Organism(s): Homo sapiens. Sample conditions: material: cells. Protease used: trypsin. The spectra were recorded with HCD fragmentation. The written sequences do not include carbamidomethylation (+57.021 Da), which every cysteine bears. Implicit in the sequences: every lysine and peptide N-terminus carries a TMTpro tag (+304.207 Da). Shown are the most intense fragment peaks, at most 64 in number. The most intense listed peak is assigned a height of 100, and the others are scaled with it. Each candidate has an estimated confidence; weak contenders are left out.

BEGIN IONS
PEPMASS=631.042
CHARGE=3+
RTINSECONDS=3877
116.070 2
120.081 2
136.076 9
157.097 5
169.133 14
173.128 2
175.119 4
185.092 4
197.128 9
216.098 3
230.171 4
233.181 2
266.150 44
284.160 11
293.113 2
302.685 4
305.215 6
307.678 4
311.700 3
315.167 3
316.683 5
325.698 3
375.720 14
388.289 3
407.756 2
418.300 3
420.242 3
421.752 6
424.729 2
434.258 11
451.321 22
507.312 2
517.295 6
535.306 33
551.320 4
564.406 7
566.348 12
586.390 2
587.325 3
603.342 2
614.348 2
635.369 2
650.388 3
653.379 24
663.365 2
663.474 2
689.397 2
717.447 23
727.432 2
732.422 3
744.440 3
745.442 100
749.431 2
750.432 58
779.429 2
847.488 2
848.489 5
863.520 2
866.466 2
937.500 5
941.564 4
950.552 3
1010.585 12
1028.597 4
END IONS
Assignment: ETPLPVSLPSDK - 99%
Mods: only the fixed ones
Molecular formula: C73[13C]14H145N15[15N]4O26
Residues whose order the peaks leave open: P3-L4, P5-V6
Fragment ions:
157.097: internal PS-CO
169.133: internal PV-CO
185.092: internal PS
197.128: internal PV
266.150: internal PVS-H2O
284.160: internal PVS
305.215: cleaved tag
375.720: y4^2
434.258: b1
451.321: y1
507.312: a2
517.295: b2-H2O
535.306: b2
566.348: y2
614.348: b3-H2O
635.369: y3-H2O
653.379: y3
717.447: a4
727.432: b4-H2O
732.422: y4-H2O
745.442: b4
750.432: y4
863.520: y5
941.564: b6
950.552: y6
1010.585: b7-H2O
1028.597: b7